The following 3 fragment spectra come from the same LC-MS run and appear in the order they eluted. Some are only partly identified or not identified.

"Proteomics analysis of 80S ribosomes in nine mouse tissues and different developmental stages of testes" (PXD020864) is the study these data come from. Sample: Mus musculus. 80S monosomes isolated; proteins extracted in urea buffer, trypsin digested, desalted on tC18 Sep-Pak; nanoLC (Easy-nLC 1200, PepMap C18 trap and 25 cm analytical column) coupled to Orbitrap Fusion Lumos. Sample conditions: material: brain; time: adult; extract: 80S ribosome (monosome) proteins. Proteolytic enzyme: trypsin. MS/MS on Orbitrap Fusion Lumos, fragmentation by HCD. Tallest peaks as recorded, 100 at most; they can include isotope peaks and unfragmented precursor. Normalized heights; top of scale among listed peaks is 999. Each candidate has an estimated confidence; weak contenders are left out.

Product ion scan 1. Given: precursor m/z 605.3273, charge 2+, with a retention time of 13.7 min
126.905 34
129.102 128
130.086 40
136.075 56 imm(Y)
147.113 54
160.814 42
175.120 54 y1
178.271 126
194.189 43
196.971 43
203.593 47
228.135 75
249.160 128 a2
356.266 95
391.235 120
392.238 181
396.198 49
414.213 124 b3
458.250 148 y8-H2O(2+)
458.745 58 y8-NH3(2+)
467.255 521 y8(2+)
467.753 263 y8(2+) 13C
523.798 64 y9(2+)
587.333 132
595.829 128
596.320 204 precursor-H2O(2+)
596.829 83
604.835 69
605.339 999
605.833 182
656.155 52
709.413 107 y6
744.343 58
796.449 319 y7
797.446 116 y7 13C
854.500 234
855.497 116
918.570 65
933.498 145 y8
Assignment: YIHSANVLHR [probable, 90%]
Explained intensity: 42%

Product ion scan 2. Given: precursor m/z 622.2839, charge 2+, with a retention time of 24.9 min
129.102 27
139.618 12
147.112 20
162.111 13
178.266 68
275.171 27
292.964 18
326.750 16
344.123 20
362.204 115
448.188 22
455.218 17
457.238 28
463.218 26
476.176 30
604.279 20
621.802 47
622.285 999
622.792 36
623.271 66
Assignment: no reliable match

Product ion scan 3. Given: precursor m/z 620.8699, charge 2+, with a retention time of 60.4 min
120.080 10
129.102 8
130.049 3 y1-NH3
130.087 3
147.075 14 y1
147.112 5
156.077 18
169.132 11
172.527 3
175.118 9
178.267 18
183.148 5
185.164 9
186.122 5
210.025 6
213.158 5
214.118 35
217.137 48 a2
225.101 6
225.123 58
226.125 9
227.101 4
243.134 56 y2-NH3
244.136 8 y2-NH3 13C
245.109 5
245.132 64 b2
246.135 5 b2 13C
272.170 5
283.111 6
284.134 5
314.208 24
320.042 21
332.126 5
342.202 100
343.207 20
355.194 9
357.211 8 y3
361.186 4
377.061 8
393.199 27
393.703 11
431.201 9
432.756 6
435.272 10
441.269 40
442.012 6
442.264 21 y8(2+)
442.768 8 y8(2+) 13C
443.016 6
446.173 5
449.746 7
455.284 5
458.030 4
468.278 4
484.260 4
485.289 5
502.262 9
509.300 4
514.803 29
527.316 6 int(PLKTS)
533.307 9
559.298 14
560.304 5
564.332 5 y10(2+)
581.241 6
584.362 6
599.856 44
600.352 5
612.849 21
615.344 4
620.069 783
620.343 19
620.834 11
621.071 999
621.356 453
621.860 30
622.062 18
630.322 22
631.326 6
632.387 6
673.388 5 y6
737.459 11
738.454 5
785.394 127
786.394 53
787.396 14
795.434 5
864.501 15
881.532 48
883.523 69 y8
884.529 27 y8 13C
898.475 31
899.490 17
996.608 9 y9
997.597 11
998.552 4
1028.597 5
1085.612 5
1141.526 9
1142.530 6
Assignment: IMIPLKTSPLQ [likely, 70%]